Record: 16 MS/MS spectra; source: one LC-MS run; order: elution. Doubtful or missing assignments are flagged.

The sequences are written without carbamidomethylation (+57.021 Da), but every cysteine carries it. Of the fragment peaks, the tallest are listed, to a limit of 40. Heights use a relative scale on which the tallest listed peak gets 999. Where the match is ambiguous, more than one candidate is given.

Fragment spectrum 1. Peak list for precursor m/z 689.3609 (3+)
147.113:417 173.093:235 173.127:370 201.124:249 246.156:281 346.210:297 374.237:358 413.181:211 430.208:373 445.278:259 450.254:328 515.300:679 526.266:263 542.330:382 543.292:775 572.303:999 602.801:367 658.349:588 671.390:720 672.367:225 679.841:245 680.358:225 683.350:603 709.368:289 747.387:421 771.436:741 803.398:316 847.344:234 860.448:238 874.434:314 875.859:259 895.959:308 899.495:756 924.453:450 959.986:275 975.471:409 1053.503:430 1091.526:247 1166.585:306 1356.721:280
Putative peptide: IRTEASIQLESQHPEAQK selected as M+1
Match confidence: 99%
Chemical formula: C87H145N27O31
Theoretical neutral mass: 2064.0600 Da
Bonds covered: 10 of 17
Fragment ions:
147.113: y_1 +K
346.210: y_3 +AQ
572.303: y_5 +PE
709.368: y_6 +H
924.453: y_8 +SQ
1053.503: y_9 +E
1166.585: y_10 +L
658.349: b_6
771.436: b_7 +I
899.495: b_8 +Q
450.254: b_8^2
1356.721: b_12
747.387: b_13^2 +H
860.448: b_15^2 +PE
895.959: b_16^2 +A
959.986: b_17^2 +Q
683.350: precursor-17^3
173.127: int SI-28
201.124: int SI

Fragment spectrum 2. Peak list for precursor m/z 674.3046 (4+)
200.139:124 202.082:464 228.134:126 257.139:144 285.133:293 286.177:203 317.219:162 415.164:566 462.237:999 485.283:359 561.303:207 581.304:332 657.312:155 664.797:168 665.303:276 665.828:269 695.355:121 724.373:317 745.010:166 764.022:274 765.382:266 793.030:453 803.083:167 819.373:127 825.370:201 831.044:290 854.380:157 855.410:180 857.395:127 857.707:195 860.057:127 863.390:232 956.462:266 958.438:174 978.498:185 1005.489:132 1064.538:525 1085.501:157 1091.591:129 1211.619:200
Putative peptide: NSNSGGQNWRDDKFETMYVPSMK selected as M+3
Match confidence: 75%
Other candidates: NSN[Deamidated]SGGQNWRDDKFETMYVPSMK selected as M+2, probability 10%; NSNSGGQN[Deamidated]WRDDKFETMYVPSMK selected as M+2, probability 5%; another sequence or form, probability 10%
The 1 Da shift has two readings: isotope or deamidation.
Fragment ions (best match):
462.237: y_4
561.303: y_5 +V
724.373: y_6 +Y
855.410: y_7 +M
956.462: y_8 +T
1085.501: y_9 +E
202.082: b_2 +NS
958.438: y_15-17^2

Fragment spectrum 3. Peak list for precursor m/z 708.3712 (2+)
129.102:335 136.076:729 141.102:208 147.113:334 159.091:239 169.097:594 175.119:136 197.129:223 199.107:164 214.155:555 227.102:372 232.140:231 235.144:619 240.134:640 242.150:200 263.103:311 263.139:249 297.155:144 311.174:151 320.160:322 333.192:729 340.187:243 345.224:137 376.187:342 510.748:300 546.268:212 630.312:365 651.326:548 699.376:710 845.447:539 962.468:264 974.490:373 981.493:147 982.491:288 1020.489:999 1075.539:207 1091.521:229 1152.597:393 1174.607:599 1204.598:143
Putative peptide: QISLEGENSIIGR
Match confidence: 80%
Other candidates: another sequence or form, probability 20%
Fragment ions:
175.119: y_1 +R
232.140: y_2 +G
345.224: y_3 +I
845.447: y_8
974.490: y_9 +E
1174.607: y_11 +SL
242.150: b_2 +QI
311.174: b_3-18
214.155: a_2
699.376: precursor-18^2

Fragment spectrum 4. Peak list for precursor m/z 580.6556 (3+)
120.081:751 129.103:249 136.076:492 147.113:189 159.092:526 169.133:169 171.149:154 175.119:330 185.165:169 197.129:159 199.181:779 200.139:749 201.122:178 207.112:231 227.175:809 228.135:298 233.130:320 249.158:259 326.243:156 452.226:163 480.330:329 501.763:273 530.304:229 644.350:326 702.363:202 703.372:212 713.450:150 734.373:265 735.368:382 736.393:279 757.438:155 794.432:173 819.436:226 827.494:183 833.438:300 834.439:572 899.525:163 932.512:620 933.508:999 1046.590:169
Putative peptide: KYSLITFELNGNALR selected as M+1
Match confidence: 80%
Other candidates: another sequence or form, probability 20%
Fragment ions:
175.119: y_1 +R
530.304: y_5
644.350: y_6 +N
757.438: y_7 +L
120.081: immonium F
136.076: immonium Y

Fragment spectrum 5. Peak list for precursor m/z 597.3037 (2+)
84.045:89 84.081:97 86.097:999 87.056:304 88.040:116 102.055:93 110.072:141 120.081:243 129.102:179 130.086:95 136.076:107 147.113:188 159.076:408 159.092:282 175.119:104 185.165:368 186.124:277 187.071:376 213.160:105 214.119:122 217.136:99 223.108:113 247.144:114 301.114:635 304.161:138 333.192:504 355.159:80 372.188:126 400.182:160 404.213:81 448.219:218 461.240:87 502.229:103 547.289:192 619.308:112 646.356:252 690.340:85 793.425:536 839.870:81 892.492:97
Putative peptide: DANVFVVDWK selected as M+1
Match confidence: 99%
Chemical formula: C56H81N13O16
Theoretical neutral mass: 1191.5924 Da
Bonds covered: 8 of 9
Fragment ions:
147.113: y_1 +K
333.192: y_2 +W
448.219: y_3 +D
547.289: y_4 +V
646.356: y_5 +V
793.425: y_6 +F
892.492: y_7 +V
187.071: b_2 +DA
301.114: b_3 +N
400.182: b_4 +V
129.102: y_1-18
130.086: y_1-17
88.040: a_1
159.076: a_2
372.188: a_4
186.124: int NV-28
214.119: int NV
247.144: int VF
461.240: int FVVD
84.081: immonium K-17
87.056: immonium N
120.081: immonium F
159.092: immonium W

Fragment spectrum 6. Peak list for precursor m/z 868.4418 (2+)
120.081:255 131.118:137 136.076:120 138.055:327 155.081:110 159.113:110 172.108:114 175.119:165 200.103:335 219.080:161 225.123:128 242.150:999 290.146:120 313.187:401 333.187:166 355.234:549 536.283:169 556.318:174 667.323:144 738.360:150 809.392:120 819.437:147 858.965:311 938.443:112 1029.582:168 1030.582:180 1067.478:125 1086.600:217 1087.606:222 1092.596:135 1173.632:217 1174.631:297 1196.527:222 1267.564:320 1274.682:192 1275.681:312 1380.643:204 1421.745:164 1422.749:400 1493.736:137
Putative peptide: LQLLAEEEAAMNQFK selected as M+1
Match confidence: 99%
Chemical formula: C76H123N19O25S
Theoretical neutral mass: 1733.8658 Da
Bonds covered: 10 of 14
Fragment ions:
536.283: y_4
667.323: y_5 +M
738.360: y_6 +A
809.392: y_7 +A
938.443: y_8 +E
1067.478: y_9 +E
1196.527: y_10 +E
1267.564: y_11 +A
1380.643: y_12 +L
1493.736: y_13 +L
242.150: b_2 +LQ
355.234: b_3 +L
225.123: b_2-17
120.081: immonium F

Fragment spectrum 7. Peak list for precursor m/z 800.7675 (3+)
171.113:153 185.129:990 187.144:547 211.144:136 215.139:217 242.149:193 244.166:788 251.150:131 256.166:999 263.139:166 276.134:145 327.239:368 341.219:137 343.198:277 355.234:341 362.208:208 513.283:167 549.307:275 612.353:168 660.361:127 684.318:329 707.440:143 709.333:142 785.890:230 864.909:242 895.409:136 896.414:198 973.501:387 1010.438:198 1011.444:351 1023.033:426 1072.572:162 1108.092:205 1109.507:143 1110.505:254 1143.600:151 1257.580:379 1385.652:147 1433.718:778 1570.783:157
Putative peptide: LAAVVYVIHPDYGVLESESLPK selected as M+1
Match confidence: 90%
Chemical formula: C112H175N25O33
Theoretical neutral mass: 2398.2784 Da
Bonds covered: 9 of 21
Fragment ions:
244.166: y_2 +PK
660.361: y_6
1433.718: y_13
1570.783: y_14 +H
785.890: y_14^2
973.501: y_17^2 +YVI
1023.033: y_18^2 +V
1072.572: y_19^2 +V
1108.092: y_20^2 +A
1143.600: y_21^2 +A
185.129: b_2 +LA
256.166: b_3 +A
355.234: b_4 +V
327.239: a_4
171.113: int AV
211.144: int LP
242.149: int AAV
251.150: int IH
263.139: int VY
341.219: int AAVV
362.208: int VVY
513.283: int YVIH

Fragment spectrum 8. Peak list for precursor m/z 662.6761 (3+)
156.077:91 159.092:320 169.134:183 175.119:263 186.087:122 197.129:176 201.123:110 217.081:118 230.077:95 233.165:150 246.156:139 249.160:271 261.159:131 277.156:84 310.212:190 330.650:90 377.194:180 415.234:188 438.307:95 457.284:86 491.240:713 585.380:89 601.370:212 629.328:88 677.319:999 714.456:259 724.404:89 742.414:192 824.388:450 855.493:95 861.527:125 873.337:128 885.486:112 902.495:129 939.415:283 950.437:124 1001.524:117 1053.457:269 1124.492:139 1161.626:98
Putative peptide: LYKPVLFANDFWNMAR selected as M+1
Match confidence: 99%
Chemical formula: C95H137N23O22S
Theoretical neutral mass: 1984.0029 Da
Bonds covered: 12 of 15
Fragment ions:
175.119: y_1 +R
246.156: y_2 +A
377.194: y_3 +M
491.240: y_4 +N
677.319: y_5 +W
824.388: y_6 +F
939.415: y_7 +D
1053.457: y_8 +N
1124.492: y_9 +A
277.156: b_2 +LY
601.370: b_5 +KPV
714.456: b_6 +L
861.527: b_7 +F
1161.626: b_10 +AND
330.650: y_5-17^2
249.160: a_2
169.134: int PV-28
186.087: int AN
197.129: int PV
230.077: int ND
233.165: int LF-28
261.159: int LF
310.212: int PVL
438.307: int KPVL
457.284: int PVLF
159.092: immonium W

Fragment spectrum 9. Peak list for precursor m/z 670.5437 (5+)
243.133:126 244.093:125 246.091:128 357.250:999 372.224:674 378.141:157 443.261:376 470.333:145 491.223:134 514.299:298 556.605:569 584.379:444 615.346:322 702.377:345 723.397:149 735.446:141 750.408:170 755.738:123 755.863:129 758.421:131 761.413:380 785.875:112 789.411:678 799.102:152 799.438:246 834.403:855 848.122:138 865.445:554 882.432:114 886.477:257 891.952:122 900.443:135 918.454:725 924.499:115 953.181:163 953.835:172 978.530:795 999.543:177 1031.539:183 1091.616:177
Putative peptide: NMNESIDFLNNEVDKYHDVRPIISIIEK selected as M+3
Match confidence: 65%
Other candidates: another sequence or form, probability 35%
Fragment ions:
584.379: y_10^2
723.397: y_18^3
761.413: y_19^3 +N
799.102: y_20^3 +L
848.122: y_21^3 +F
886.477: y_22^3 +D
953.181: y_24^3 +SI
246.091: b_2 +NM
799.438: y_20^3 13C

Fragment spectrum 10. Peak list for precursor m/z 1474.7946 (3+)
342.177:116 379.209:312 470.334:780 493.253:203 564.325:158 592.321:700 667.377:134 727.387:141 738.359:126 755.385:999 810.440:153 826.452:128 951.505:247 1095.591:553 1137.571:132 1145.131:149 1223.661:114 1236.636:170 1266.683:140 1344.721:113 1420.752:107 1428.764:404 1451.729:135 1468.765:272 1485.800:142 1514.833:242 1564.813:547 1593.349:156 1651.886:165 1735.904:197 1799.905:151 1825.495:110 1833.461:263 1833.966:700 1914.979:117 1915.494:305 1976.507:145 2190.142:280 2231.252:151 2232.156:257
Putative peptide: LHQNVYPVGEVSQLPQ[Deamidated]VSGVVPVENVHGLNQYQNNLPILK selected as M+1
Match confidence: 80%
Other candidates: LHQNVYPVGEVSQLPQVSGVVPVENVHGLNQYQNNLPILK selected as M+2, probability 10%
The 1 Da shift has two readings: isotope or deamidation.
Fragment ions (best match):
470.334: y_4
1344.721: y_11
1514.833: y_13 +GL
1651.886: y_14 +H
826.452: y_14^2
1095.591: y_19^2
1145.131: y_20^2 +V
1266.683: y_23^2 +SGV
1485.800: y_27^2
1593.349: y_29^2 +SQ
1735.904: y_32^2 +GEV
1833.966: y_34^2 +PV
1915.494: y_35^2 +Y
379.209: b_3 +LHQ
493.253: b_4 +N
592.321: b_5 +V
755.385: b_6 +Y
951.505: b_8 +PV
1137.571: b_10 +GE
1236.636: b_11 +V
1451.729: b_13 +SQ
1564.813: b_14 +L
2232.156: b_21
1976.507: b_36^2
1420.752: y_26-17^2
738.359: b_6-17
564.325: a_5
727.387: a_6
1468.765: precursor-17^3
342.177: int QNV

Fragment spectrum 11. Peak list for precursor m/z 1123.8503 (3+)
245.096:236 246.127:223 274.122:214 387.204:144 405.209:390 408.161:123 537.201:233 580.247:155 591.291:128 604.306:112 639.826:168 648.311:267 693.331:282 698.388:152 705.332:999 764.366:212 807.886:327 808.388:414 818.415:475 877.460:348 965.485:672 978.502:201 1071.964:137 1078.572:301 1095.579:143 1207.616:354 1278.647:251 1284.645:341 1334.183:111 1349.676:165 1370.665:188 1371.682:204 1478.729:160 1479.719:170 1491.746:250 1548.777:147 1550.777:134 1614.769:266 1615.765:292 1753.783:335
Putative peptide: AANDAHIALTTQAAECDPM[Oxidation]YEIFLGGWGNSK selected as M+2
Match confidence: 95%
Chemical formula: C146H219N39O49S2
Theoretical neutral mass: 3366.5285 Da
Bonds covered: 18 of 30
Fragment ions:
405.209: y_4
591.291: y_5 +W
648.311: y_6 +G
705.332: y_7 +G
818.415: y_8 +L
965.485: y_9 +F
1078.572: y_10 +I
1370.665: y_12 +YE
1614.769: y_14 +PM[Oxidation]
807.886: y_14^2
580.247: b_6
693.331: b_7 +I
764.366: b_8 +A
877.460: b_9 +L
978.502: b_10 +T
1207.616: b_12 +TQ
604.306: b_12^2
1278.647: b_13 +A
639.826: b_13^2
1349.676: b_14 +A
1478.729: b_15 +E
1753.783: b_17 +CD
387.204: y_4-18
1071.964: b_20-18^2
245.096: int PM[Oxidation]
408.161: int PM[Oxidation]Y
537.201: int PM[Oxidation]YE
808.388: y_14^2 13C
1479.719: b_15 13C
1615.765: y_14 13C

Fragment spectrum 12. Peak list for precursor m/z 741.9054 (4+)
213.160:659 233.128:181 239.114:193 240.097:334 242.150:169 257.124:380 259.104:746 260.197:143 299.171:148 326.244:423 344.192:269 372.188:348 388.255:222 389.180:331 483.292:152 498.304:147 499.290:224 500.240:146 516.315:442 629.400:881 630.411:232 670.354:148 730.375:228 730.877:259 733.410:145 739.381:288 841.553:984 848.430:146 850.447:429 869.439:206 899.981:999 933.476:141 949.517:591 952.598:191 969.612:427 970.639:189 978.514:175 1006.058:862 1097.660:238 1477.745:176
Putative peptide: NSGIQGLWNIGHLSPYQQQVLLQQIK selected as M+2
Match confidence: 99%
Chemical formula: C134H212N38O38
Theoretical neutral mass: 2961.5825 Da
Bonds covered: 13 of 25
Fragment ions:
260.197: y_2 +IK
388.255: y_3 +Q
516.315: y_4 +Q
629.400: y_5 +L
841.553: y_7 +VL
969.612: y_8 +Q
1097.660: y_9 +Q
259.104: b_3 +NSG
372.188: b_4 +I
500.240: b_5 +Q
670.354: b_7 +GL
1477.745: b_14
739.381: b_14^2
869.439: b_16^2 +PY
933.476: b_17^2 +Q
498.304: y_4-18
499.290: y_4-17
952.598: y_8-17
730.375: b_14-18^2
730.877: b_14-17^2
344.192: a_4
213.160: int VL
242.150: int IQ
257.124: int QQ
299.171: int GIQ
326.244: int VLL
389.180: int PYQ
483.292: int LLQQ

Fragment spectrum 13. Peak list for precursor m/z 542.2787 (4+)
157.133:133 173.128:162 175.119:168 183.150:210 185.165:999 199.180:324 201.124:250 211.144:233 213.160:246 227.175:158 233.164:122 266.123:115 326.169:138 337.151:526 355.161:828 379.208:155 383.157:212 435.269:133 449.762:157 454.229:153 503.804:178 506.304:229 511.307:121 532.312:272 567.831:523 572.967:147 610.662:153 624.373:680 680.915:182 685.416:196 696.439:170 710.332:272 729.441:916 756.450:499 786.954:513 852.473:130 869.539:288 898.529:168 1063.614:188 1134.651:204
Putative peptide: DGYLDKDEFALAMHLISVK selected as M+1
Match confidence: 65%
Other candidates: another sequence or form, probability 35%
Fragment ions:
696.439: y_6
898.529: y_8 +AM
449.762: y_8^2
506.304: y_9^2 +L
572.967: y_15^3
610.662: y_16^3 +L

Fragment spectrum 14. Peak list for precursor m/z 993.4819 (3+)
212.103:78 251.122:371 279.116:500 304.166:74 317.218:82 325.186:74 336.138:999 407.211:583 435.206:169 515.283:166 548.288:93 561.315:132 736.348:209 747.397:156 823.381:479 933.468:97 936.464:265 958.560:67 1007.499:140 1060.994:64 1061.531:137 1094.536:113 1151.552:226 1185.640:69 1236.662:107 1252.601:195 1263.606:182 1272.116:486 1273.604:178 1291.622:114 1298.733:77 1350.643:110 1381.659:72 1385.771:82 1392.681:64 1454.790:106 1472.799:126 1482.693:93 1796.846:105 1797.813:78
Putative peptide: MFGVPVINHWWQTETGSAISGMCAGLK selected as M+1
Match confidence: 99%
Chemical formula: C133H201N35O37S3
Theoretical neutral mass: 2976.4085 Da
Bonds covered: 15 of 26
Fragment ions:
317.218: y_3 +GLK
548.288: y_5 +CA
736.348: y_7 +GM
823.381: y_8 +S
936.464: y_9 +I
1007.499: y_10 +A
1094.536: y_11 +S
1151.552: y_12 +G
1252.601: y_13 +T
1381.659: y_14 +E
1482.693: y_15 +T
1796.846: y_17 +WQ
1272.116: y_23^2
279.116: b_2 +MF
336.138: b_3 +G
435.206: b_4 +V
1263.606: y_23-17^2
1350.643: b_11-17
251.122: a_2
407.211: a_4
304.166: int FGV
561.315: int PVINH
747.397: int PVINHW

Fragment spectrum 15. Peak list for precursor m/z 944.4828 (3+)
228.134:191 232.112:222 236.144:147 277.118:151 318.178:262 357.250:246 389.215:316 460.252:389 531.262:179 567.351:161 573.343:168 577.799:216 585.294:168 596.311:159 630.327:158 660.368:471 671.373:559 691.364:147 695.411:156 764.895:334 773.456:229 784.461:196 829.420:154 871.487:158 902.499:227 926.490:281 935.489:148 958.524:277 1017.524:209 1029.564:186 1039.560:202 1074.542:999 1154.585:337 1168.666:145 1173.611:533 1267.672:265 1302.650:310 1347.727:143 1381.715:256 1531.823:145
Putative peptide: KPDLLQCALDLNFEVGDELSLAANGK selected as M+1
Match confidence: 99%
Chemical formula: C123H200N32O42S
Theoretical neutral mass: 2829.4219 Da
Bonds covered: 17 of 25
Fragment ions:
318.178: y_3 +NGK
389.215: y_4 +A
460.252: y_5 +A
573.343: y_6 +L
660.368: y_7 +S
773.456: y_8 +L
902.499: y_9 +E
1017.524: y_10 +D
1074.542: y_11 +G
1173.611: y_12 +V
1302.650: y_13 +E
567.351: b_5
695.411: b_6 +Q
1039.560: b_9 +CAL
1154.585: b_10 +D
577.799: b_10^2
1267.672: b_11 +L
1381.715: b_12 +N
691.364: b_12^2
764.895: b_13^2 +F
829.420: b_14^2 +E
228.134: int LN
277.118: int FE

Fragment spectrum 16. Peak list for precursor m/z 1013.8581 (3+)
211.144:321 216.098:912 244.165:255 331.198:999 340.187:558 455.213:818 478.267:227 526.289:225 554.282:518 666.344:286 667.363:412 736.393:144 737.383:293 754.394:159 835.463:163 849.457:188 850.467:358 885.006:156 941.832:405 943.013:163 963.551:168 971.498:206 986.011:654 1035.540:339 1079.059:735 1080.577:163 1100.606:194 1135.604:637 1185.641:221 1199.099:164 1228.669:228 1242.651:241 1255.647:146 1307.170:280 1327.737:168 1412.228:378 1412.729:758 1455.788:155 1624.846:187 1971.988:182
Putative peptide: SQPLEDVLSVSWNQQVQHILASTFPSK selected as M+1
Match confidence: 99%
Chemical formula: C136H212N36O43
Theoretical neutral mass: 3037.5509 Da
Bonds covered: 18 of 26
Fragment ions:
331.198: y_3 +PSK
478.267: y_4 +F
666.344: y_6 +ST
737.383: y_7 +A
850.467: y_8 +L
963.551: y_9 +I
1100.606: y_10 +H
1228.669: y_11 +Q
1327.737: y_12 +V
1455.788: y_13 +Q
849.457: y_15^2 +NQ
986.011: y_17^2 +SW
1035.540: y_18^2 +V
1079.059: y_19^2 +S
1135.604: y_20^2 +L
1242.651: y_22^2 +DV
1307.170: y_23^2 +E
1412.228: y_25^2 +PL
941.832: y_25^3
216.098: b_2 +SQ
211.144: int PL
340.187: int PLE
455.213: int PLED
554.282: int PLEDV
667.363: int PLEDVL
1412.729: y_25^2 13C

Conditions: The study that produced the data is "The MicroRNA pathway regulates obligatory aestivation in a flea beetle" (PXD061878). Organism of origin: Psylliodes chrysocephalus. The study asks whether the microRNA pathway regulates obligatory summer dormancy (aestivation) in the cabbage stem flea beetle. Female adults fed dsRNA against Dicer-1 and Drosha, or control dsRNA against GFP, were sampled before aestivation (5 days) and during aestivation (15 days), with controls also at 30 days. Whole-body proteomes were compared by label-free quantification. Experimental condition: material: whole body, adult females (pool of 4). For digestion, trypsin was used. Instrument used: Q Exactive. Fragmentation used: HCD.